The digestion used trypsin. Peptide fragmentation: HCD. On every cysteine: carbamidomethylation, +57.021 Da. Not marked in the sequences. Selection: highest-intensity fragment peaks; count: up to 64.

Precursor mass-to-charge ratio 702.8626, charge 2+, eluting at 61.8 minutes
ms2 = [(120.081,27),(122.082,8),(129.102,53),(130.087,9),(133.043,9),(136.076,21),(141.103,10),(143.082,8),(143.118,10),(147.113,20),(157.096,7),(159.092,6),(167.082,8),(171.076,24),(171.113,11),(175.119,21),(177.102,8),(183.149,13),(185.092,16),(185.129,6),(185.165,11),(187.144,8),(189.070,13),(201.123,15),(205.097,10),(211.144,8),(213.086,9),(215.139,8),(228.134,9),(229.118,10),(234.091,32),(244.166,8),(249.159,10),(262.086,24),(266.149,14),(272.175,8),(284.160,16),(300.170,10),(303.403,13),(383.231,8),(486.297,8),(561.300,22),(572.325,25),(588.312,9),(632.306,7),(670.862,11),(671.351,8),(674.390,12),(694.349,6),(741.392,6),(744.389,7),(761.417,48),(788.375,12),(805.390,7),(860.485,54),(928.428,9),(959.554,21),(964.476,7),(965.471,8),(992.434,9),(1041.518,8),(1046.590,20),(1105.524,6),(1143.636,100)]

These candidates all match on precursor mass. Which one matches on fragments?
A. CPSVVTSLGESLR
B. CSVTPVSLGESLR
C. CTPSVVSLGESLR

The answer is C.

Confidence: high, 99%
What each peak is:
133.04,a1
143.12,internal LG-CO
157.10,internal PS-CO
167.08,internal PS-H2O
171.11,internal LG
175.12,y1
185.09,internal PS
201.12,internal SL
234.09,a2
262.09,b2
266.15,internal PSV-H2O
284.16,internal PSV
383.23,internal PSVV
561.30,y5
572.33,y11++
674.39,y6
694.35,precursor-NH3++
744.39,y7-NH3
761.42,y7
860.49,y8
959.55,y9
1046.59,y10
1143.64,y11